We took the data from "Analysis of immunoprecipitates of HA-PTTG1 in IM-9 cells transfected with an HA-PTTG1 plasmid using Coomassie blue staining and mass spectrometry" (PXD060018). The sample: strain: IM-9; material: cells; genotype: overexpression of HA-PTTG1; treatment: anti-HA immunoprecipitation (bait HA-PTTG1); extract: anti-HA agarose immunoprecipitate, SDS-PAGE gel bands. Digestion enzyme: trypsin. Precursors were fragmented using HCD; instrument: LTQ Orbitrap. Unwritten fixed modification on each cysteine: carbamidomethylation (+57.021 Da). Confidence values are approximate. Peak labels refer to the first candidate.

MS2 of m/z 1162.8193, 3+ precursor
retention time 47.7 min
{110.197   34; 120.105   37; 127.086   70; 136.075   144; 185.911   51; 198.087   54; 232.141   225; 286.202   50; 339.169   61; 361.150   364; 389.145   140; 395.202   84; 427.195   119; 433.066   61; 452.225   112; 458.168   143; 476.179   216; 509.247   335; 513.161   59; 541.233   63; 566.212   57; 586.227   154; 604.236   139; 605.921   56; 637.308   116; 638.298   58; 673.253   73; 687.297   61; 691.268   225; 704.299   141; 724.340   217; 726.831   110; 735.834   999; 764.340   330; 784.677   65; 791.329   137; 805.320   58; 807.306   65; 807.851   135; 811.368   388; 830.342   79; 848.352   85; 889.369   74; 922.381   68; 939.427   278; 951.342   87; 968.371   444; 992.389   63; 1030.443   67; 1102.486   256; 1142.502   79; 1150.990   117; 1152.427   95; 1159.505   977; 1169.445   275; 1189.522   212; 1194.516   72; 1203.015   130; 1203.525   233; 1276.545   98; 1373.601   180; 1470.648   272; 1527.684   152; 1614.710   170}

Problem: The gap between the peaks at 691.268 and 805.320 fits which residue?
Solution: The residue matching the gap of 114.052 is asparagine (N), residue mass 114.043.

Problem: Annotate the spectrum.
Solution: 232.141 -> y2 +GR, 395.202 -> y3 +Y, 452.225 -> y4 +G, 509.247 -> y5 +G, 637.308 -> y6 +Q, 724.340 -> y7 +S, 811.368 -> y8 +S, 939.427 -> y9 +Q, 1102.486 -> y10 +Y, 1189.522 -> y11 +S, 1276.545 -> y12 +S, 1373.601 -> y13 +P, 687.297 -> y13++, 1470.648 -> y14 +P, 735.834 -> y14++, 1527.684 -> y15 +G, 764.340 -> y15++, 1614.710 -> y16 +S, 807.851 -> y16++, 1159.505 -> y23++, 1203.015 -> y24++ +S, 389.145 -> b4, 476.179 -> b5 +S, 604.236 -> b6 +Q, 691.268 -> b7 +S, 805.320 -> b8 +N, 968.371 -> b9 +Y, 1169.445 -> b11 +NS, 726.831 -> y14-H2O++, 1030.443 -> y20-NH3++, 1150.990 -> y23-NH3++, 1194.516 -> y24-NH3++, 458.168 -> b5-H2O, 586.227 -> b6-H2O, 673.253 -> b7-H2O, 951.342 -> b9-NH3, 1152.427 -> b11-NH3, 198.087 -> a3, 361.150 -> a4, 339.169 -> int SGPP, 427.195 -> int PGSGQ, 541.233 -> int PGSGQN, 136.075 -> immonium Y, 1203.525 -> y24++ isotope

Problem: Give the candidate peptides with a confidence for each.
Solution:
#1 (-17.03)-QGGYSQSNYNSPGSGQNYSGPPSSYQSSQGGYGR [0.99]

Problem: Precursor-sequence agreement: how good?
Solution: With a calculated m/z of 1162.8212, the error comes to -1.6 ppm.

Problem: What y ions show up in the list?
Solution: y2, y3, y4, y5, y6, y7, y8, y9, y10, y11, y12, y13, y14, y15, y16, y23 and y24.

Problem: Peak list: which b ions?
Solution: b4, b5, b6, b7, b8, b9 and b11.

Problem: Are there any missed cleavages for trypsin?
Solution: No missed sites.